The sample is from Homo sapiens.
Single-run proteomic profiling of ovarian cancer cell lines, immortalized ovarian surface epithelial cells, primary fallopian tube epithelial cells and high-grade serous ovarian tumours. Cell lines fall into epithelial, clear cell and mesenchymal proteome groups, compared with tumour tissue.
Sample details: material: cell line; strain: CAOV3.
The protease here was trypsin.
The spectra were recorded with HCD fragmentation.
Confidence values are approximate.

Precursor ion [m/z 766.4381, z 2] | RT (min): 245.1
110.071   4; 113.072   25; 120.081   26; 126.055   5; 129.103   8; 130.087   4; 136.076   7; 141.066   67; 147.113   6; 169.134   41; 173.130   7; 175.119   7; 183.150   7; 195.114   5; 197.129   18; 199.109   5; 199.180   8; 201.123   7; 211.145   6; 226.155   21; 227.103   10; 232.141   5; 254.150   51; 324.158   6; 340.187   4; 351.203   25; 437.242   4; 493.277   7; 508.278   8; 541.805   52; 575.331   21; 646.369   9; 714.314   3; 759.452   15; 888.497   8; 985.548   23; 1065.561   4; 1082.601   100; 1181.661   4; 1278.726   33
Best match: (carb)-PLPVPPELAPFVGR
Reliability: 99%
Modified residues: carbamylation on the N-terminus; Formula: C73H114N18O18; Calculated monoisotopic mass: 1530.8558 Da; Precursor mass error: +3.8 ppm; Backbone bonds with an ion: 11 of 13; Source protein: BAR/IMD domain-containing adapter protein 2 (BAIAP2, Q9UQB8); Position in protein: 276-289; Order not fixed by the main ion series: P10-V12
What each peak is:
a1	113.072
imm. F	120.081
b1	141.066
int(PV-CO)	169.134
y1	175.119
int(LP-CO)	183.150
int(PP)	195.114
int(PV)	197.129
int(PE-CO)	199.109
int(LP)	211.145
a2	226.155
int(PE)	227.103
y2	232.141
b2	254.150
int(PPE)	324.158
int(PEL)	340.187
b3	351.203
int(PPEL)	437.242
y9++	493.277
int(PPELA)	508.278
y10++	541.805
y5	575.331
y6	646.369
y7	759.452
y8	888.497
y9	985.548
y10	1082.601
y11	1181.661
y12	1278.726